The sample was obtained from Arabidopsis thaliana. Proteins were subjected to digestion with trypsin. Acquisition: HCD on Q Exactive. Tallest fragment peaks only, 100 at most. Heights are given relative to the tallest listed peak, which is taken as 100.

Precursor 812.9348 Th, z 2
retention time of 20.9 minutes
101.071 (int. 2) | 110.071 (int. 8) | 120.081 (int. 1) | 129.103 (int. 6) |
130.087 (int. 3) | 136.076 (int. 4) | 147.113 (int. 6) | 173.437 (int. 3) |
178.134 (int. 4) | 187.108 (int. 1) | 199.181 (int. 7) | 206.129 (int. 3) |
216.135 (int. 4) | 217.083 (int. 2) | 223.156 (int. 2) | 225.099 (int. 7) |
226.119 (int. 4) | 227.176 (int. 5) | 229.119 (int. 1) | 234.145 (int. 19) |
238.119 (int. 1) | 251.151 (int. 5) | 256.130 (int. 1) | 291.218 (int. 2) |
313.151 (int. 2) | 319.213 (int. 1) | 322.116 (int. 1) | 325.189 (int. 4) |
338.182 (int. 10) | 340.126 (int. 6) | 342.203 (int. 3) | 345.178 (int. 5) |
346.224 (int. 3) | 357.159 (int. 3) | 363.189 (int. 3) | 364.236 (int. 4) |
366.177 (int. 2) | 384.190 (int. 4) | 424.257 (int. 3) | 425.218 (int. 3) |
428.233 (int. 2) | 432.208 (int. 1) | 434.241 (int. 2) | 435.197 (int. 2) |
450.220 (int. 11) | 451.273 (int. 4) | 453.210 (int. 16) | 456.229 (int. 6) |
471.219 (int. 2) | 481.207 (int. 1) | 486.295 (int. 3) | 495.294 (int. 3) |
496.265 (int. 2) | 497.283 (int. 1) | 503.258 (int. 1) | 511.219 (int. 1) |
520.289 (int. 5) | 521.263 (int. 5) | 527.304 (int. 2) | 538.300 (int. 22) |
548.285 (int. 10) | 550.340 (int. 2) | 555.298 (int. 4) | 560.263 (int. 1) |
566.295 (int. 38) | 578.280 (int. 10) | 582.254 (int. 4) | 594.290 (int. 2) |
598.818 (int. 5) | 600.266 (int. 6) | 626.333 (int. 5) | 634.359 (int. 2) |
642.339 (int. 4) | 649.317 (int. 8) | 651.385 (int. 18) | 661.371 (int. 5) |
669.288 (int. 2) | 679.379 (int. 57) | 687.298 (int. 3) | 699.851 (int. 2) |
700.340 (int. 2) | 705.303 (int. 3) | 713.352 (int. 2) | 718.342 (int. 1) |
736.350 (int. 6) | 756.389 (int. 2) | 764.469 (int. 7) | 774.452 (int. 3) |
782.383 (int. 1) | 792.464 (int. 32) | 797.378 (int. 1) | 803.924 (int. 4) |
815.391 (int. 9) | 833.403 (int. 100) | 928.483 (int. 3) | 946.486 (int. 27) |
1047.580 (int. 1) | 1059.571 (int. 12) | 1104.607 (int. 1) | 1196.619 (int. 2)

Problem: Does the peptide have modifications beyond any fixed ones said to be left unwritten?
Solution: No, none.

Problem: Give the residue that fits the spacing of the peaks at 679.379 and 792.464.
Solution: A gap of 113.085 fits leucine or isoleucine (L/I), residue mass 113.084.

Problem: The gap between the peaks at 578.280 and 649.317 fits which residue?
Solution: They sit 71.037 apart, and that matches alanine (A) (residue mass 71.037).

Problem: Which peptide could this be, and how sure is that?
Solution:
* LLDSHLIPSAGASESK	99%

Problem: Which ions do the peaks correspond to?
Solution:
immonium H 110.071
y_1-H2O 129.103
y_1-NH3 130.087
y_1 147.113
a_2 199.181
y_2-H2O 216.135
int(SE) 217.083
int(HL-CO) 223.156
int(SH) 225.099
b_2 227.176
int(LD) 229.119
y_2 234.145
int(PSA-H2O) 238.119
int(HL) 251.151
int(PSA) 256.130
int(PSAG) 313.151
int(DSH-H2O) 322.116
int(SHL) 338.182
int(DSH) 340.126
b_3 342.203
y_3-H2O 345.178
y_3 363.189
int(HLI) 364.236
int(PSAGA) 384.190
y_4-H2O 432.208
y_4 450.220
int(LDSH) 453.210
int(PSAGAS) 471.219
y_5 521.263
a_5 538.300
b_5-H2O 548.285
b_5 566.295
y_6 578.280
y_12²⁺ 598.818
y_13²⁺ 642.339
y_7 649.317
a_6 651.385
b_6-H2O 661.371
b_6 679.379
y_14²⁺ 699.851
y_8-H2O 718.342
y_8 736.350
y_15²⁺ 756.389
a_7 764.469
b_7-H2O 774.452
b_7 792.464
precursor-H2O²⁺ 803.924
y_9-H2O 815.391
y_9 833.403
y_10-H2O 928.483
y_10 946.486
b_10 1047.580
y_11 1059.571
b_11 1104.607

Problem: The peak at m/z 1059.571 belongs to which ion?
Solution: Ion y_11 is the peak at m/z 1059.571: the last 11 residues (LIPSAGASESK), charge 1+.

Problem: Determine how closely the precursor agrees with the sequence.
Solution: The error is +5.1 ppm, given a calculated m/z of 812.9307.